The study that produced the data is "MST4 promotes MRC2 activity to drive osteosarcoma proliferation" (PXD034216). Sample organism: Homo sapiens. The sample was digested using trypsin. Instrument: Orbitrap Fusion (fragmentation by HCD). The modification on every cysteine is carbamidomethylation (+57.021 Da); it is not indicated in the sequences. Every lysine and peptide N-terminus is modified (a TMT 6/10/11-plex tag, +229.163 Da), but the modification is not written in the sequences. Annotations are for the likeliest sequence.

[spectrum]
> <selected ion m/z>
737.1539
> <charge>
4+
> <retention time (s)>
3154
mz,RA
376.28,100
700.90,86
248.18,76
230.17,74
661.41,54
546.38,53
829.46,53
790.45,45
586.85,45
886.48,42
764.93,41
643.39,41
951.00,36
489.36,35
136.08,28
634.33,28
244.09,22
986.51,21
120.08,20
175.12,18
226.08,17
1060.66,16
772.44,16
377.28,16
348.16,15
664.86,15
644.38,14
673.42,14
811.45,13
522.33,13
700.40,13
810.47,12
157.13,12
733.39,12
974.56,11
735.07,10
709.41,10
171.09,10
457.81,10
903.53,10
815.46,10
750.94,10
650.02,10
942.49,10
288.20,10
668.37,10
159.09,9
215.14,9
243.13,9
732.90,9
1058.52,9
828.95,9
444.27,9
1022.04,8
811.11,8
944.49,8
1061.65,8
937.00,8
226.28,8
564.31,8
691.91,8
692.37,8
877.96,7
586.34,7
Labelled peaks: 376.28 y1 +K, 489.36 y2 +I, 546.38 y3 +G, 661.41 y4 +N(+0.98), 790.45 y5 +E, 903.53 y6 +L, 444.27 b2 +VD, 457.81 b4 2+ +KI, 522.33 b5 2+ +E, 586.85 b6 2+ +E, 643.39 b7 2+ +L, 700.90 b8 2+ +D, 764.93 b9 2+ +Q, 829.46 b10 2+ +E, 886.48 b11 2+ +N, 951.00 b12 2+ +E, 986.51 b13 2+ +A, 1022.04 b14 2+ +A, 644.38 y4-NH3, 772.44 y5-H2O, 877.96 b11-NH3 2+, 942.49 b12-NH3 2+, 732.90 prec-NH3 4+, 215.14 internal-IE-CO, 243.13 internal-IE, 244.09 internal-DQ, 230.17 tag ion
Call: VDKIEELDQENEAALEN(+0.98)GIK (99%)
PTMs: deamidation on N17 | Calculated monoisotopic mass: 2944.5849 Da | Mass error: +0.5 ppm | Matched intensity: 63% | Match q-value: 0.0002 | Species: Homo sapiens | Neutral mass: 2944.586 Da